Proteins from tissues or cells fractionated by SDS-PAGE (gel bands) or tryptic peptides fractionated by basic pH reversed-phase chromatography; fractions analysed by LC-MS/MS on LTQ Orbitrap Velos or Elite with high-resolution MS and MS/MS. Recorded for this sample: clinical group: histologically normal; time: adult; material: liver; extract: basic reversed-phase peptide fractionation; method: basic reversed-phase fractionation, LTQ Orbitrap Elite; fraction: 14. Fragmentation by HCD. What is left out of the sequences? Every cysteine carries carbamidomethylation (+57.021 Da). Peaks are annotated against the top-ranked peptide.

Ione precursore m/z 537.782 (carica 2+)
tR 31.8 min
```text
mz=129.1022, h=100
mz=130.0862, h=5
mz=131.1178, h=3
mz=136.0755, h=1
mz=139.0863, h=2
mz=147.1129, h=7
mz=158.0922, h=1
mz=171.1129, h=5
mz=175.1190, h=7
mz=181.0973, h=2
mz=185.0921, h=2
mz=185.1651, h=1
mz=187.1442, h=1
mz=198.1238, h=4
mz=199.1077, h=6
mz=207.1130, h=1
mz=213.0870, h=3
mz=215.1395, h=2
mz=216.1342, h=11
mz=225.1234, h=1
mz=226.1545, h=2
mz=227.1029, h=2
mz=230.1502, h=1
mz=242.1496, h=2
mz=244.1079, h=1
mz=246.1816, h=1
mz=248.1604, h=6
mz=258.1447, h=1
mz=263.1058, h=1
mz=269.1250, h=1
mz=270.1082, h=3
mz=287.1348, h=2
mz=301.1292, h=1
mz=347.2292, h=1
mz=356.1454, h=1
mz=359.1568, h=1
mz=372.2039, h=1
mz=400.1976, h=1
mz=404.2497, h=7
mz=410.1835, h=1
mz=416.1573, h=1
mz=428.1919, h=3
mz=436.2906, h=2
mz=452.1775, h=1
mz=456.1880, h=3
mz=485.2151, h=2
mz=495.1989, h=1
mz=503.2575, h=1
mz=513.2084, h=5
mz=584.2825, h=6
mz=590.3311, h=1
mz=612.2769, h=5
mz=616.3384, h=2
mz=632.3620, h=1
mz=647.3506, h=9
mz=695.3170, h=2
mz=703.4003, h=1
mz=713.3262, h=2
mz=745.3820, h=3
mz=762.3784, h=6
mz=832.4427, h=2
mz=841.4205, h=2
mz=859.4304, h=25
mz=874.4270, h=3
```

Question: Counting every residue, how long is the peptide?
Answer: 10 residues long.

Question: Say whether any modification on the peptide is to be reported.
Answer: Modifications to report: none.

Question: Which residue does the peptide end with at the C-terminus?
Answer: That is lysine (K).

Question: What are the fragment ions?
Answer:
ion	m/z
y1	147.1129
y2	248.1604
y3	347.2292
y4	404.2497
y5	590.3311
y6	647.3506
y7	762.3784
y8	859.4304
b2	216.1342
y1-18	129.1022
y1-17	130.0862
y2-18	230.1502
y8-18	841.4205
b2-18	198.1238
b2-17	199.1077
int(GVT)	258.1447
int(PDG)	270.1082
int(GWG)	301.1292
int(GWGV)	400.1976
int(DGWG)	416.1573
int(PDGW)	456.1880
int(PDGWG)	513.2084
int(PDGWGV)	612.2769

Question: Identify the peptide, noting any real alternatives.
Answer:
#1 SKPDGWGVTK | 99%

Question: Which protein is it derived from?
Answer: Betaine--homocysteine S-methyltransferase 1 (BHMT, Q93088), residues 368 to 377.